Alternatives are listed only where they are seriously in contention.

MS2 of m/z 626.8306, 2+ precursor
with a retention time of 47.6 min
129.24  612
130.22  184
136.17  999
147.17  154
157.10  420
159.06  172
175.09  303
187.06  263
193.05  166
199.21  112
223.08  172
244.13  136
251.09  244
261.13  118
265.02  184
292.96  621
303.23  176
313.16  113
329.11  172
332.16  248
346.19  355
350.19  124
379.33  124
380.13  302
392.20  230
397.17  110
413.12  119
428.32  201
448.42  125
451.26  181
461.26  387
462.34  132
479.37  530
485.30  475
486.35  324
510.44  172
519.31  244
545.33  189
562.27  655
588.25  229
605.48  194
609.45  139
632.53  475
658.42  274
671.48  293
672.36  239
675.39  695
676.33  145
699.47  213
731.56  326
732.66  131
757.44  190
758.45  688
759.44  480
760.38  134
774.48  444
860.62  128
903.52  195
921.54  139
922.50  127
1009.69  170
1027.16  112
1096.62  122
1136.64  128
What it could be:
* VSYEVLTDK(carb)R | fairly high, 90%
Chemical formula: C54H89N15O19
Calculated monoisotopic mass: 1251.6459 Da
Precursor mass error: +0.6 ppm
Cleavages seen: 8 of 9
From protein: Cold-shock protein (cspA, A0A1S1P6F4)
Protein positions: 48-57
Organism: Methylorubrum extorquens
Measured neutral mass: 1251.647 Da
Residues whose order the peaks leave open: V1-S2
Fragment ions: 175.09: y1, 346.19: y2, 461.26: y3, 562.27: y4, 675.39: y5, 774.48: y6, 903.52: y7, 187.06: b2, 350.19: b3, 479.37: b4, 157.10: y1-H2O, 757.44: y6-NH3, 332.16: b3-H2O, 159.06: a2, 451.26: a4, 136.17: immonium Y, 462.34: y3 M+1, 676.33: y5 M+1

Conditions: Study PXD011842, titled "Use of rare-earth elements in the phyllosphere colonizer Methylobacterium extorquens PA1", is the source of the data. Organism of origin: Methylorubrum extorquens PA1. Sample details: strain: PA1; material: bacterial cells. The digestion used trypsin. Fragmentation: HCD; instrument: Orbitrap Fusion. The fragment scans are low resolution (about ±0.5 m/z).